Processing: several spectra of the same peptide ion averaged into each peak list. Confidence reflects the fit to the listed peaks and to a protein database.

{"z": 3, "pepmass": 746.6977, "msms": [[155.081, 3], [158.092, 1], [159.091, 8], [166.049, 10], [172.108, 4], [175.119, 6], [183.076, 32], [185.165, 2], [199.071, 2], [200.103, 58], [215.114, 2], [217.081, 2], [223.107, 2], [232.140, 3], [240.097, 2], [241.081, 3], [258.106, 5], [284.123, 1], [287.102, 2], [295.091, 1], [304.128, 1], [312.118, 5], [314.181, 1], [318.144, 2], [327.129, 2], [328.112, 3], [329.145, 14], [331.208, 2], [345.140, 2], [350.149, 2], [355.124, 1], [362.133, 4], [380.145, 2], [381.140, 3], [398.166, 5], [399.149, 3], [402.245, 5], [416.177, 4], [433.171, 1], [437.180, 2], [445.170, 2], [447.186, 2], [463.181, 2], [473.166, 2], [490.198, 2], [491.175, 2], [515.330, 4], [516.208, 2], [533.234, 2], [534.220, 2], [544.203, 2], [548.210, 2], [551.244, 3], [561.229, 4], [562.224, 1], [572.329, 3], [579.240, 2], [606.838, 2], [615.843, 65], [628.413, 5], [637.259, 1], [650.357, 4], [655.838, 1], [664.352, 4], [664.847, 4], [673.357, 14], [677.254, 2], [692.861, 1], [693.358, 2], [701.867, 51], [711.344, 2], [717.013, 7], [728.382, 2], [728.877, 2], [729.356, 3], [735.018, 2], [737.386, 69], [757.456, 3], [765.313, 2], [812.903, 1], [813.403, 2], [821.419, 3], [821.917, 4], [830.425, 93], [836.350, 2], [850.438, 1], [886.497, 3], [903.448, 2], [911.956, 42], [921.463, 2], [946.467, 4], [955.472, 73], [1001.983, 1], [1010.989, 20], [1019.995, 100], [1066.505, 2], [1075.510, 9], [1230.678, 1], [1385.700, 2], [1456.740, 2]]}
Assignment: AQESYWAGN[Deamidated]STREELLAVGR
Estimated probability: 99%
Chemical formula: C96H148N28O34 | Calculated monoisotopic mass: 2237.0713 Da | Intensity explained: 90% | Backbone bonds with an ion: 17 of 19 | Species: Escherichia coli | Order not fixed by the main ion series: A1-Q2, T11-R12
Fragment matches: 158.092 [y1-NH3]; 159.091 [W immonium]; 172.108 [a2]; 175.119 [y1]; 183.076 [b2-NH3]; 199.071 [internal ES-H2O]; 200.103 [b2]; 215.114 [y2-NH3]; 217.081 [internal ES]; 232.140 [y2]; 240.097 [internal QE-H2O]; 258.106 [internal QE]; 312.118 [b3-NH3]; 314.181 [y3-NH3]; 327.129 [internal QES-H2O]; 329.145 [b3]; 331.208 [y3]; 345.140 [internal QES]; 350.149 [internal YW]; 362.133 [internal ESY-H2O]; 380.145 [internal ESY]; 398.166 [b4-H2O]; 399.149 [b4-NH3]; 402.245 [y4]; 416.177 [b4]; 437.180 [internal SYW]; 515.330 [y5]; 551.244 [a5]; 561.229 [b5-H2O]; 562.224 [b5-H2O+i]; 572.329 [y10^2]; 579.240 [b5]; 606.838 [y11-H2O^2]; 615.843 [y11^2]; 628.413 [y6]; 664.352 [y12-H2O^2]; 664.847 [y12-NH3^2]; 673.357 [y12^2]; 692.861 [y13-H2O^2]; 693.358 [y13-NH3^2]; 701.867 [y13^2]; 728.382 [y14-H2O^2]; 728.877 [y14-NH3^2]; 737.386 [y14^2]; 757.456 [y7]; 765.313 [b6]; 821.419 [y15-H2O^2]; 821.917 [y15-NH3^2]; 830.425 [y15^2]; 836.350 [b7]; 886.497 [y8]; 903.448 [y16-NH3^2]; 911.956 [y16^2]; 946.467 [y17-H2O^2]; 955.472 [y17^2]; 1010.989 [y18-H2O^2]; 1019.995 [y18^2]; 1075.510 [y19-NH3^2]; 1230.678 [y11]; 1385.700 [y13-NH3]; 1456.740 [y14-NH3]

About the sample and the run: Species sampled: Escherichia coli. These are HCD spectra.